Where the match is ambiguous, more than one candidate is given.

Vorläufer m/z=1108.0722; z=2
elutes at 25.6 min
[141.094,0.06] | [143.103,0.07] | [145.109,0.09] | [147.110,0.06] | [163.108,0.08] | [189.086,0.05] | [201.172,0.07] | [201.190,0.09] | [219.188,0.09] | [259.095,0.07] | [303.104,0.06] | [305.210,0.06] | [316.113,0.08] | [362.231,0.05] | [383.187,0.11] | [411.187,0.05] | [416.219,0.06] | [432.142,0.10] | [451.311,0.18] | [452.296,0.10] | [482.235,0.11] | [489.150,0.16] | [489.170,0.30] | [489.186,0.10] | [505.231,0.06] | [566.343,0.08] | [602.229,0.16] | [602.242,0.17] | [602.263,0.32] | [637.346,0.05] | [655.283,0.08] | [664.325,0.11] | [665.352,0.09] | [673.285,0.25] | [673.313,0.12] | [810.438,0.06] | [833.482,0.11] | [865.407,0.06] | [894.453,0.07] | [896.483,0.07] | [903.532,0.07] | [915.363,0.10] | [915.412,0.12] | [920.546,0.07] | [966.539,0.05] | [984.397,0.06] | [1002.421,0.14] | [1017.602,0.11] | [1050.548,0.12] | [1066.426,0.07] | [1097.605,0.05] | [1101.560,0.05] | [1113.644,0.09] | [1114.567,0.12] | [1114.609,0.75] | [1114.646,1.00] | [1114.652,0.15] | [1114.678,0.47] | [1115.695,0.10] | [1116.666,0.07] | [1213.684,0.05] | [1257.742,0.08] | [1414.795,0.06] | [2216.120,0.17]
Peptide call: [+42.0106]-MEEGLAQNSVPPSGPIDK[+304.2054]
Match confidence: 99%
PTMs: acetylation on the N-terminus and an iTRAQ 8-plex tag on K18
Intensity explained: 34%
Bond coverage: 12 of 17
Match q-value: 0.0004
Neutral mass: 2214.130 Da
Order not fixed by the main ion series: M1-E2, N8-S9, S13-I16
Peak annotations:
[141.094,0.06] ? | [143.103,0.07] ? | [145.109,0.09] ? | [147.110,0.06] ? | [163.108,0.08] ? | [189.086,0.05] ? | [201.172,0.07] ? | [201.190,0.09] ? | [219.188,0.09] ? | [259.095,0.07] ? | [303.104,0.06] b2 | [305.210,0.06] ? | [316.113,0.08] int EEG | [362.231,0.05] ? | [383.187,0.11] ? | [411.187,0.05] ? | [416.219,0.06] ? | [432.142,0.10] b3 | [451.311,0.18] y1 | [452.296,0.10] ? | [482.235,0.11] ? | [489.150,0.16] ? | [489.170,0.30] b4 | [489.186,0.10] ? | [505.231,0.06] ? | [566.343,0.08] y2 | [602.229,0.16] ? | [602.242,0.17] b5 | [602.263,0.32] ? | [637.346,0.05] ? | [655.283,0.08] b6-H2O | [664.325,0.11] ? | [665.352,0.09] ? | [673.285,0.25] b6 | [673.313,0.12] ? | [810.438,0.06] ? | [833.482,0.11] ? | [865.407,0.06] ? | [894.453,0.07] ? | [896.483,0.07] ? | [903.532,0.07] ? | [915.363,0.10] ? | [915.412,0.12] ? | [920.546,0.07] y6 | [966.539,0.05] ? | [984.397,0.06] b9-H2O | [1002.421,0.14] b9 | [1017.602,0.11] y7 | [1050.548,0.12] ? | [1066.426,0.07] ? | [1097.605,0.05] y8-NH3 | [1101.560,0.05] ? | [1113.644,0.09] ? | [1114.567,0.12] ? | [1114.609,0.75] ? | [1114.646,1.00] y8 | [1114.652,0.15] ? | [1114.678,0.47] ? | [1115.695,0.10] ? | [1116.666,0.07] ? | [1213.684,0.05] ? | [1257.742,0.08] ? | [1414.795,0.06] y11 | [2216.120,0.17] ?

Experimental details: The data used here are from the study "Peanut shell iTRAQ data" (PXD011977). The analysed material came from Arachis hypogaea. Sample conditions: run type: fraction series; material: shell; extract: high-pH reversed-phase peptide fraction; itraq channels: mixed treatment conditions. Enzyme: trypsin. Acquisition was done on TripleTOF 5600.